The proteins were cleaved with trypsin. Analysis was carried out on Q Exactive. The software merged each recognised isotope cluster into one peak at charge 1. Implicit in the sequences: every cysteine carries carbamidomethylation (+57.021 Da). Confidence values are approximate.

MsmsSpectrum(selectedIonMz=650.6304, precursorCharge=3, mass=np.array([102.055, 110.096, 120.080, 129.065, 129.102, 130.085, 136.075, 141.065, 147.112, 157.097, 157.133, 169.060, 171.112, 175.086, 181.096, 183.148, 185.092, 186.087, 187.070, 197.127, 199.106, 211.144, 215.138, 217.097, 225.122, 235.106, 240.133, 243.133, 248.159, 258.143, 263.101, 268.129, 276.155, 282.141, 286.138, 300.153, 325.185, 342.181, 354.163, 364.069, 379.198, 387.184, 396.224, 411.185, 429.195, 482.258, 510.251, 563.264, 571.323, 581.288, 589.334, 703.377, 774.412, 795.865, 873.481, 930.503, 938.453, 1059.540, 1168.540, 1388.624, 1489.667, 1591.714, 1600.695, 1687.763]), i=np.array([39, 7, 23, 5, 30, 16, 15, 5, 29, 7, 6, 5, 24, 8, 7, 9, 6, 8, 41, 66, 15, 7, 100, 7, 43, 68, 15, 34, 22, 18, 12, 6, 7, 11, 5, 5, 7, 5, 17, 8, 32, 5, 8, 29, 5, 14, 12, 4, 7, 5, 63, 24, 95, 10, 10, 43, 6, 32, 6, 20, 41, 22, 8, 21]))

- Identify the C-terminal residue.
  K = lysine.

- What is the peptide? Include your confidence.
  1. DFPTTGYTEVRYDEEK (confidence 0.99)

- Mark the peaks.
  imm(E) 102.055; imm(F) 120.080; y1-H2O 129.102; y1-NH3 130.085; imm(Y) 136.075; y1 147.112; a2 235.106; y2-H2O 258.143; b2 263.101; y2 276.155; internal-PTT-H2O 282.141; internal-PTT 300.153; y3-H2O 387.184; y6-H2O^2 411.185; y14^3 563.264; y13^2 795.865; y7 938.453; y9 1168.540; y11 1388.624; y12 1489.667; y14 1687.763